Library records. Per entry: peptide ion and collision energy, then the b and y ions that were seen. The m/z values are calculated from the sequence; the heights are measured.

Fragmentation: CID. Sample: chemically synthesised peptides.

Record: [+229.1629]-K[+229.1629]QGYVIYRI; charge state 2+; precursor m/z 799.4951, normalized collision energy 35
451.266 [6.7] <y3> / 468.289 [11.7] <b4 2+> / 506.285 [1.7] <y8 2+> / 517.824 [21.7] <b5 2+> / 564.350 [8.3] <y4> / 574.366 [38.3] <b6 2+> / 587.428 [18.3] <b1> / 655.897 [33.3] <b7 2+>
663.419 [8.3] <y5> / 715.487 [11.7] <b2> / 733.948 [100.0] <b8 2+> / 772.508 [8.3] <b3> / 826.482 [5.0] <y6> / 883.504 [11.7] <y7> / 935.571 [11.7] <b4> / 1011.562 [16.7] <y8>
1034.640 [13.3] <b5> / 1147.724 [11.7] <b6> / 1310.787 [10.0] <b7>

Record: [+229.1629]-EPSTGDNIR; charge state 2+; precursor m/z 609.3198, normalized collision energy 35
175.119 [3.0] <y1> / 288.203 [2.0] <y2> / 359.213 [57.0] <b1> / 402.246 [63.0] <y3> / 430.217 [1.0] <y8 2+> / 456.266 [3.0] <b2> / 517.273 [1.0] <y4> / 543.298 [6.0] <b3>
574.294 [3.0] <y5> / 644.345 [5.0] <b4> / 675.342 [3.0] <y6> / 701.367 [3.0] <b5> / 762.374 [3.0] <y7> / 816.394 [67.0] <b6> / 859.427 [100.0] <y8> / 930.437 [16.0] <b7>
1043.521 [9.0] <b8>

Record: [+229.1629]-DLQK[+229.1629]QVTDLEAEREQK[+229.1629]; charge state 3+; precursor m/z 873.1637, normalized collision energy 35
345.197 [7.1] <b1> / 376.276 [8.2] <y1> / 395.243 [12.9] <y4 2+> / 458.281 [3.5] <b2> / 459.764 [1.2] <y5 2+> / 495.283 [17.6] <y6 2+> / 504.334 [5.9] <y2> / 536.332 [5.9] <b5 2+>
559.804 [2.4] <y7 2+> / 586.340 [10.6] <b3> / 616.346 [87.1] <y8 2+> / 633.377 [7.1] <y3> / 636.390 [2.4] <b7 2+> / 673.859 [3.5] <y9 2+> / 693.903 [30.6] <b8 2+> / 724.383 [4.7] <y10 2+>
750.445 [4.7] <b9 2+> / 773.917 [4.7] <y11 2+> / 789.478 [3.5] <y4> / 814.967 [10.6] <b10 2+> / 837.947 [4.7] <y12 2+> / 850.485 [4.7] <b11 2+> / 915.006 [3.5] <b12 2+> / 918.521 [1.2] <y5>
943.598 [3.5] <b4> / 989.558 [4.7] <y6> / 993.057 [4.7] <b13 2+> / 1016.576 [7.1] <y13 2+> / 1057.578 [11.8] <b14 2+> / 1071.656 [7.1] <b5> / 1080.605 [2.4] <y14 2+> / 1118.600 [4.7] <y7>
1121.608 [5.9] <b15 2+> / 1137.147 [18.8] <y15 2+> / 1170.725 [2.4] <b6> / 1231.684 [100.0] <y8> / 1271.772 [2.4] <b7> / 1346.711 [2.4] <y9> / 1386.799 [30.6] <b8> / 1447.759 [2.4] <y10>
1628.926 [4.7] <b10> / 1829.006 [2.4] <b12>

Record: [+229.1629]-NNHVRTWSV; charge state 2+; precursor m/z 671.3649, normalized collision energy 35
344.213 [17.0] <b1> / 347.695 [8.0] <b4 2+> / 374.211 [2.0] <y6 2+> / 391.198 [4.0] <y3> / 425.746 [42.0] <b5 2+> / 442.741 [4.0] <y7 2+> / 458.256 [54.0] <b2> / 476.270 [12.0] <b6 2+>
492.245 [3.0] <y4> / 499.762 [3.0] <y8 2+> / 569.309 [79.0] <b7 2+> / 595.315 [77.0] <b3> / 612.825 [100.0] <b8 2+> / 648.346 [50.0] <y5> / 694.383 [34.0] <b4> / 747.415 [26.0] <y6>
850.484 [6.0] <b5> / 884.474 [28.0] <y7> / 951.532 [3.0] <b6> / 998.517 [25.0] <y8> / 1137.611 [3.0] <b7>

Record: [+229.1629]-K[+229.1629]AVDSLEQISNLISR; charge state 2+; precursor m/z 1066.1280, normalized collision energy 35
401.743 [2.0] <y7 2+> / 488.319 [2.0] <y4> / 586.835 [1.0] <y10 2+> / 587.428 [21.0] <b1> / 601.363 [4.0] <b7 2+> / 602.362 [3.0] <y5> / 630.351 [3.0] <y11 2+> / 658.465 [12.0] <b2>
665.393 [15.0] <b8 2+> / 689.394 [7.0] <y6> / 721.935 [7.0] <b9 2+> / 757.534 [11.0] <b3> / 765.451 [3.0] <b10 2+> / 802.478 [5.0] <y7> / 822.472 [15.0] <b11 2+> / 872.561 [100.0] <b4>
879.014 [17.0] <b12 2+> / 930.537 [22.0] <y8> / 935.556 [2.0] <b13 2+> / 959.593 [6.0] <b5> / 979.072 [7.0] <b14 2+> / 1072.677 [2.0] <b6> / 1172.663 [4.0] <y10> / 1201.719 [14.0] <b7>
1259.695 [75.0] <y11> / 1329.778 [8.0] <b8> / 1374.722 [12.0] <y12> / 1442.862 [6.0] <b9> / 1473.791 [5.0] <y13> / 1529.894 [2.0] <b10> / 1544.828 [13.0] <y14> / 1643.937 [2.0] <b11>
1757.021 [2.0] <b12> / 1870.105 [2.0] <b13> / 1957.137 [5.0] <b14>

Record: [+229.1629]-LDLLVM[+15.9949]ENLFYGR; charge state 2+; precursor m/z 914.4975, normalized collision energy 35
458.281 [100.0] <b2> / 571.365 [25.0] <b3> / 684.449 [75.0] <b4> / 769.399 [50.0] <y6> / 783.518 [75.0] <b5> / 898.442 [25.0] <y7> / 1144.546 [25.0] <y9> / 1370.714 [50.0] <y11>

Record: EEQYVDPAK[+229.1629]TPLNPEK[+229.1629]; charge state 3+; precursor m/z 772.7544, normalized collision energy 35
301.689 [4.3] <y3 2+> / 358.711 [5.7] <y4 2+> / 376.276 [22.9] <y1> / 387.151 [4.3] <b3> / 415.253 [1.4] <y5 2+> / 463.779 [18.6] <y6 2+> / 505.318 [5.7] <y2> / 514.303 [7.1] <y7 2+>
550.214 [7.1] <b4> / 602.371 [71.4] <y3> / 645.332 [17.1] <b9 2+> / 649.283 [17.1] <b5> / 692.932 [12.9] <y8 2+> / 695.856 [40.0] <b10 2+> / 716.414 [31.4] <y4> / 728.450 [10.0] <y9 2+>
744.383 [28.6] <b11 2+> / 764.310 [17.1] <b6> / 776.977 [12.9] <y10 2+> / 800.925 [10.0] <b12 2+> / 829.498 [5.7] <y5> / 834.490 [100.0] <y11 2+> / 857.946 [38.6] <b13 2+> / 861.362 [2.9] <b7>
884.024 [32.9] <y12 2+> / 906.472 [4.3] <b14 2+> / 926.551 [51.4] <y6> / 932.400 [2.9] <b8> / 965.556 [18.6] <y13 2+> / 970.994 [5.7] <b15 2+> / 1027.599 [17.1] <y7> / 1029.585 [2.9] <y14 2+>
1289.657 [2.9] <b9> / 1390.705 [12.9] <b10>

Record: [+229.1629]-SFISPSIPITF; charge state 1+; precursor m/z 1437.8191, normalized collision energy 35
464.271 [7.0] <b2> / 477.271 [3.0] <y4> / 577.355 [16.0] <b3> / 664.387 [28.0] <b4> / 761.440 [2.0] <b5> / 774.440 [6.0] <y7> / 848.472 [35.0] <b6> / 861.472 [4.0] <y8>
961.556 [100.0] <b7> / 1058.608 [5.0] <b8> / 1171.692 [27.0] <b9> / 1272.740 [50.0] <b10>

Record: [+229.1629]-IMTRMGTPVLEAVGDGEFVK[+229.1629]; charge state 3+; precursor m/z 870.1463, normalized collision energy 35
343.254 [5.0] <b1> / 366.225 [1.0] <b4 2+> / 376.276 [33.0] <y1> / 460.256 [1.0] <b6 2+> / 474.295 [3.0] <b2> / 475.344 [17.0] <y2> / 490.766 [1.0] <y7 2+> / 510.780 [3.0] <b7 2+>
540.300 [1.0] <y8 2+> / 559.307 [3.0] <b8 2+> / 575.342 [3.0] <b3> / 608.841 [9.0] <b9 2+> / 622.413 [28.0] <y3> / 640.340 [3.0] <y10 2+> / 665.383 [21.0] <b10 2+> / 696.882 [2.0] <y11 2+>
729.904 [84.0] <b11 2+> / 731.444 [28.0] <b4> / 746.416 [4.0] <y12 2+> / 751.455 [17.0] <y4> / 765.423 [100.0] <b12 2+> / 794.943 [4.0] <y13 2+> / 808.477 [66.0] <y5> / 814.957 [78.0] <b13 2+>
843.468 [31.0] <b14 2+> / 845.467 [5.0] <y14 2+> / 862.484 [3.0] <b5> / 900.981 [96.0] <b15 2+> / 919.505 [3.0] <b6> / 923.504 [17.0] <y6> / 929.492 [12.0] <b16 2+> / 939.498 [2.0] <y16 2+>
980.525 [74.0] <y7> / 994.013 [37.0] <b17 2+> / 1017.548 [4.0] <y17 2+> / 1020.553 [8.0] <b7> / 1067.547 [21.0] <b18 2+> / 1079.593 [17.0] <y8> / 1117.606 [23.0] <b8> / 1133.592 [16.0] <y19 2+>
1150.631 [15.0] <y9> / 1216.674 [7.0] <b9> / 1279.673 [4.0] <y10> / 1329.758 [4.0] <b10> / 1392.757 [2.0] <y11> / 1458.801 [5.0] <b11> / 1529.838 [3.0] <b12> / 1588.878 [1.0] <y13>
1628.906 [2.0] <b13>

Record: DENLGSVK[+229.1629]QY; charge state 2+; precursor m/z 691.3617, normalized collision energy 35
245.077 [4.0] <b2> / 310.140 [7.0] <y2> / 359.120 [19.0] <b3> / 427.253 [3.0] <y5 2+> / 472.204 [24.0] <b4> / 512.305 [11.0] <y7 2+> / 529.225 [10.0] <b5> / 536.795 [13.0] <b8 2+>
569.327 [24.0] <y8 2+> / 600.825 [100.0] <b9 2+> / 616.257 [7.0] <b6> / 633.848 [4.0] <y9 2+> / 667.398 [61.0] <y3> / 715.326 [7.0] <b7> / 766.466 [18.0] <y4> / 853.498 [16.0] <y5>
910.520 [54.0] <y6> / 1023.604 [7.0] <y7> / 1072.584 [29.0] <b8> / 1200.642 [1.0] <b9>